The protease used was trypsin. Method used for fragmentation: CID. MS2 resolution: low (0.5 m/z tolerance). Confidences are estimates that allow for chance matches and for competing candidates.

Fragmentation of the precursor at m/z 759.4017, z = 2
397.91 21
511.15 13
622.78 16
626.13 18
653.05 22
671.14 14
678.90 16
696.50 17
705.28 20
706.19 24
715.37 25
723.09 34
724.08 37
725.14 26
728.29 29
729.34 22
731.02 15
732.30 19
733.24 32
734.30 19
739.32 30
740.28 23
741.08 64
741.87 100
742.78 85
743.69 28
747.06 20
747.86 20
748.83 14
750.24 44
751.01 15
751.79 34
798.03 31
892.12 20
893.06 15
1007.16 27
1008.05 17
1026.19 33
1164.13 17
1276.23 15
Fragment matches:
511.15,b5
696.50,b7-NH3
750.24,p-H2O(2+)
Best candidate: KLLGVDSWENTQK
Probability correct: 90%
Elemental formula: C67H108N18O22
Intensity explained: 7%
Backbone bonds with an ion: 1 of 12
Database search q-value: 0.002
Precursor neutral mass: 1516.789 Da
Order not shown by the fragments: K1-V5, D6-K13